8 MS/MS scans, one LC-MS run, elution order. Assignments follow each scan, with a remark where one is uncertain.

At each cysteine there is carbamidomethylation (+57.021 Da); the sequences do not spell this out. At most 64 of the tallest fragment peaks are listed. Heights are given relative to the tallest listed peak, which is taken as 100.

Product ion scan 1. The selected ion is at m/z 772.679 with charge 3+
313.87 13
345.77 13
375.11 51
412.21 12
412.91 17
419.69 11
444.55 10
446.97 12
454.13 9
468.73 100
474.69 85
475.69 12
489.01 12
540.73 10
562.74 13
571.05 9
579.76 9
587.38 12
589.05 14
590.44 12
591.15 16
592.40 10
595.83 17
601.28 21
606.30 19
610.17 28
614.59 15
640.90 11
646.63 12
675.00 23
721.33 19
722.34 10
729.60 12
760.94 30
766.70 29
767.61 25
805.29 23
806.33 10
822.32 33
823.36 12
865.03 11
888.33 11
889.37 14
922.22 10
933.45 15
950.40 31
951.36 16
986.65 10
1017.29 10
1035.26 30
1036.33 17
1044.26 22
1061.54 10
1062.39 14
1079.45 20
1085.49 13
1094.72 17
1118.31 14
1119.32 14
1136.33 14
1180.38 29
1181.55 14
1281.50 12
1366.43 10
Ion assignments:
y5: 606.30
y6: 721.33
y7: 822.32
y8: 950.40
y9: 1079.45
y11: 1281.50
y17++: 986.65
y19++: 1094.72
b7: 805.29
b9: 1035.26
b10: 1136.33
b12: 1366.43
y9-NH3: 1062.39
b8-H2O: 888.33
b9-H2O: 1017.29
b11-H2O++: 610.17
b19++ or y19-H2O++: 1085.49
precursor-H2O+++: 766.70
y6 isotope: 722.34
b7 isotope: 806.33
y7 isotope: 823.36
y8 isotope: 951.36
b9 isotope: 1036.33
Putative peptide: KTDEN(deam)SETETTEQTDTETKK
Confidence in the match: favoured
Measured neutral mass: 2315.015 Da

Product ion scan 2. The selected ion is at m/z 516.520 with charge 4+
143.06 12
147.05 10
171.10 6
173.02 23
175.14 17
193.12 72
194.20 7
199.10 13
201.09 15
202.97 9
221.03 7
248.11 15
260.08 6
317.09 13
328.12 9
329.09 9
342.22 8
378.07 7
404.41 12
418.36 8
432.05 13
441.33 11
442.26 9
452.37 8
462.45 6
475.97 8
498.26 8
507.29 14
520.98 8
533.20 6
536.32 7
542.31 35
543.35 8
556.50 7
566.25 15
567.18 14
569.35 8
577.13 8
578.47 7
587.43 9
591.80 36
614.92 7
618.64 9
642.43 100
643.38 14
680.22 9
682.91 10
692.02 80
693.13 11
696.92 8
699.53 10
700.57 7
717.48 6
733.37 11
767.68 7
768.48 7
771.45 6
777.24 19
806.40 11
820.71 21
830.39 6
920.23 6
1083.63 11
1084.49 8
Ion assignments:
y1: 147.05
y2: 248.11
y4: 498.26
y9: 1083.63
y9++: 542.31
y11++: 642.43
y12++: 692.02
y14++: 777.24
y15++: 820.71
y17+++: 614.92
b2: 221.03
b7: 680.22
y12-H2O++: 682.91
b2-H2O: 202.97
b14-H2O++: 717.48
a2: 193.12
y9 isotope: 1084.49
Putative peptide: GYDSSGIVTVSDNRLHLTK selected as M+1
Confidence in the match: secure
Modifications: none | Species: Filifactor alocis | Measured neutral mass: 2062.051 Da (M+1 peak)

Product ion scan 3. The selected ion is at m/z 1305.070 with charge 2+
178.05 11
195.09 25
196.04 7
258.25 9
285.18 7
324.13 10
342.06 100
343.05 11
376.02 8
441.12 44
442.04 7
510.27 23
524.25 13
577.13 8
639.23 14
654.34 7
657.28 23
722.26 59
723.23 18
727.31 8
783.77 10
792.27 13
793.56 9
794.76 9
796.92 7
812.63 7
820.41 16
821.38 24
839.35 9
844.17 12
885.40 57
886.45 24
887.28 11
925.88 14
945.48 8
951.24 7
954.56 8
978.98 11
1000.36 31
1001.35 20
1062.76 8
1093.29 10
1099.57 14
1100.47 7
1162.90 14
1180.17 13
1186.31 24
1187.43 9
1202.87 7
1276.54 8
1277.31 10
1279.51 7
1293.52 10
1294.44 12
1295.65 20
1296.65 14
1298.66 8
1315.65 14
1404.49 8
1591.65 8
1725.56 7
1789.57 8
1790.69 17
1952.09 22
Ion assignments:
y4: 510.27
y6: 722.26
y7: 885.40
y8: 1000.36
y9: 1099.57
y10: 1186.31
y11: 1315.65
y17: 1952.09
b2: 195.09
b3: 342.06
b4: 441.12
b6: 657.28
b7: 820.41
b10: 1093.29
b12: 1293.52
y2-H2O: 258.25
y11-NH3: 1298.66
b3-H2O: 324.13
b5-H2O: 524.25
b6-H2O: 639.23
b13-H2O: 1404.49
a7: 792.27
precursor-H2O++: 1295.65
b4 isotope: 442.04
y6 isotope: 723.23
y7 isotope: 886.45
y8 isotope: 1001.35
y9 isotope: 1100.47
y10 isotope: 1187.43
Putative peptide: GHFVTDYGTDSIESVDYPDYAEK selected as M+1
Confidence in the match: secure
Modifications: none | Species: Filifactor alocis | Measured neutral mass: 2608.125 Da (M+1 peak)

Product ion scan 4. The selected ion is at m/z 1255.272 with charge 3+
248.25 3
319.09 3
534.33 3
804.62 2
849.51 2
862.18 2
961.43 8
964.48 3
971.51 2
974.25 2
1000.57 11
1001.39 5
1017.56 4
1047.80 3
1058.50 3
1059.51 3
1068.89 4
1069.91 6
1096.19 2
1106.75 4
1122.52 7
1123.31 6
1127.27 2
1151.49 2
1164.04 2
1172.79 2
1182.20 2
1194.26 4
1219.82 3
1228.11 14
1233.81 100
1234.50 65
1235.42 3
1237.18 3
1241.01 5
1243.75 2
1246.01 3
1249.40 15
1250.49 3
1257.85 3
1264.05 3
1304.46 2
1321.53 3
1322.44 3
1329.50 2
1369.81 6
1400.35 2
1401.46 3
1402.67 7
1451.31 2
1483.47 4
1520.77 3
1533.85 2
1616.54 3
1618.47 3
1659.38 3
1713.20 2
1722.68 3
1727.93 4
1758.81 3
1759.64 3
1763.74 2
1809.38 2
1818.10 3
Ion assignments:
y2: 248.25
y3: 319.09
y5: 534.33
y8: 961.43
y17++: 1000.57
y26++: 1451.31
b10: 1122.52
b27++: 1483.47
b28++: 1533.85
precursor-H2O+++: 1249.40
Putative peptide: ATVTADRM(ox)FIPVSSVGDAFGLTRDYDYTYSQATK selected as M+1
Confidence in the match: probable
Modifications: oxidation on M8 | Species: Filifactor alocis | Measured neutral mass: 3762.794 Da (M+1 peak)

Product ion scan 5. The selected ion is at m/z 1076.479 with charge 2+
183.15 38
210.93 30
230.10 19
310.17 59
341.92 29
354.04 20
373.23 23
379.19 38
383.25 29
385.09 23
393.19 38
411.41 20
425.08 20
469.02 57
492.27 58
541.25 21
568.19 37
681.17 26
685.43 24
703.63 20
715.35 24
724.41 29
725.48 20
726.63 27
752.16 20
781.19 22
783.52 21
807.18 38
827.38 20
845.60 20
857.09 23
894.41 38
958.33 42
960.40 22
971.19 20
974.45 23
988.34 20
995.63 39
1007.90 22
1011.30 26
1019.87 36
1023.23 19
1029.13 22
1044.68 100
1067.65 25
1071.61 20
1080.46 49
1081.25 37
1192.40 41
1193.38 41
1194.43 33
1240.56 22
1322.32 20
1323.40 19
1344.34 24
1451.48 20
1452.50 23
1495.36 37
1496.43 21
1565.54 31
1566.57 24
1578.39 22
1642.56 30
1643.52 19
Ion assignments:
y2: 310.17
y3: 425.08
y8: 958.33
y10: 1192.40
y13: 1495.36
y14: 1642.56
y18++: 1019.87
b2: 210.93
b9: 960.40
y6-H2O: 752.16
b4-H2O: 393.19
b5-H2O: 492.27
a2: 183.15
a4: 383.25
precursor-H2O++: 1067.65
y13 isotope: 1496.43
y14 isotope: 1643.52
Putative peptide: LPLSVFSSESM(ox)GMTEN(deam)DYK
Confidence in the match: uncertain
Alternatives: LPLSVFSSESMGM(ox)TEN(deam)DYK [uncertain]
The fragments leave the site open.
Species: Filifactor alocis | Measured neutral mass: 2150.943 Da

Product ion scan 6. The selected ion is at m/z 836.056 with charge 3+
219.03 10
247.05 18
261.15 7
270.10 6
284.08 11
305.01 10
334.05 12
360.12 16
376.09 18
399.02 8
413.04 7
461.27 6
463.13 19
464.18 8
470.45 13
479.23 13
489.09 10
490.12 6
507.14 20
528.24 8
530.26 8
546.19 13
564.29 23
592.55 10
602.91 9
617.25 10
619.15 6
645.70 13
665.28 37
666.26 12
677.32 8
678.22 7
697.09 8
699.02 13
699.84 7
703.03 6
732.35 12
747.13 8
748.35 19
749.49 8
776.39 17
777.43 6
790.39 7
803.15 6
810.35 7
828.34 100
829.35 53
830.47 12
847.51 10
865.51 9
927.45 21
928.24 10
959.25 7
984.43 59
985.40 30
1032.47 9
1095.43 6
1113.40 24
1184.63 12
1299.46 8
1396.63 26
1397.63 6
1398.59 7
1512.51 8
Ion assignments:
y3: 305.01
y5: 463.13
y6: 564.29
y7: 665.28
y8: 828.34
y9: 927.45
y10: 984.43
y11: 1113.40
y12: 1184.63
y13: 1299.46
y14: 1396.63
y14++: 699.02
y17++: 865.51
b2: 247.05
b3: 360.12
b4: 507.14
b6: 677.32
b7: 776.39
b8: 847.51
b13++: 697.09
y8-H2O: 810.35
y11-H2O: 1095.43
b4-H2O: 489.09
a2: 219.03
a4: 479.23
a7: 748.35
y7 isotope: 666.26
b7 isotope: 777.43
y8 isotope: 829.35
y10 isotope: 985.40
y14 isotope: 1397.63
Putative peptide: MDLFLGVAM(ox)DPDAEGVYTTGTSAK selected as M+1
Confidence in the match: secure
Modifications: oxidation on M9 | Species: Filifactor alocis | Measured neutral mass: 2505.146 Da (M+1 peak)

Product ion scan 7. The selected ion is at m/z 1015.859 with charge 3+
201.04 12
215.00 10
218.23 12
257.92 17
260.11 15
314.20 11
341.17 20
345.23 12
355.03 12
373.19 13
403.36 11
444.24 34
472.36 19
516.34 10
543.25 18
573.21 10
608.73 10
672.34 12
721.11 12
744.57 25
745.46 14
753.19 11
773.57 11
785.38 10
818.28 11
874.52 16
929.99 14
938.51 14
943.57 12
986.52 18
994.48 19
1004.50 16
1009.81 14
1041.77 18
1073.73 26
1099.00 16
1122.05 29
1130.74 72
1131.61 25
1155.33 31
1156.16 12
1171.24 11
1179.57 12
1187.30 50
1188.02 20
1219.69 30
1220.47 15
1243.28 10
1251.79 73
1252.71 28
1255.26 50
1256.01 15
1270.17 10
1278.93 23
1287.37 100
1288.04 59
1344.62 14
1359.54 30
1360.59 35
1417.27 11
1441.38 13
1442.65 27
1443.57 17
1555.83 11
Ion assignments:
y2: 218.23
y4: 403.36
y5: 516.34
y9: 986.52
y12: 1359.54
y13++: 744.57
y14++: 818.28
y15++: 874.52
y16++: 938.51
y19++: 1073.73
y20++: 1130.74
y21++: 1187.30
y22++: 1251.79
y23++: 1287.37
b2: 215.00
b5: 472.36
b6: 543.25
b7: 672.34
b8: 785.38
y2-NH3: 201.04
y3-H2O: 314.20
b4-H2O: 341.17
a5: 444.24
precursor-H2O+++: 1009.81
Putative peptide: VDSGLAELNNGVQLM(ox)KPFELDELLANAK selected as M+1
Confidence in the match: probable
Modifications: oxidation on M15 | Species: Filifactor alocis | Measured neutral mass: 3044.555 Da (M+1 peak)

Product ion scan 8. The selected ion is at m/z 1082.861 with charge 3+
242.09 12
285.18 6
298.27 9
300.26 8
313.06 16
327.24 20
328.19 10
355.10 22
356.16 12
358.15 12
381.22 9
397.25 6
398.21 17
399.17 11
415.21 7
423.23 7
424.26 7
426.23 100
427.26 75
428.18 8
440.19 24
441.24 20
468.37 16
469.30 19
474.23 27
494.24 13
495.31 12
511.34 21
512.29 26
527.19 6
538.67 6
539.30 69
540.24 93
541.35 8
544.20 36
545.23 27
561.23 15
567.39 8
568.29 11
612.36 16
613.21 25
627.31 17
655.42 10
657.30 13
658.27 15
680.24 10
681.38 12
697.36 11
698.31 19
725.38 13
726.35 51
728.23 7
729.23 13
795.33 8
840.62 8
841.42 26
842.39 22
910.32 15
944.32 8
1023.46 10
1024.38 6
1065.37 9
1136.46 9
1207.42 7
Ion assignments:
y4: 474.23
y5: 561.23
y7: 795.33
y7++: 398.21
y8: 910.32
y9: 1023.46
y10: 1136.46
b9: 944.32
y5-NH3: 544.20
b5-NH3: 426.23
b6-H2O: 539.30
b6-NH3: 540.24
a5: 415.21
b6-NH3 isotope: 541.35
Putative peptide: SGQIGNVCQPNSLM(ox)TLTEYLLDYASPETK selected as M+1
Confidence in the match: uncertain
Measured neutral mass: 3245.561 Da (M+1 peak)

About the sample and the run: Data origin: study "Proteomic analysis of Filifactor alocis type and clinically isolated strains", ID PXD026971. Sample from Filifactor alocis. The sample: material: cells; medium: fastidious anaerobe agar; time: 3 days; extract: tryptic digest (PreOmics iST). Enzyme: trypsin. The peptide ions were fragmented by HCD; the mass spectrometer was Orbitrap Fusion. Fragment masses are of low resolution, good to about 0.5 m/z.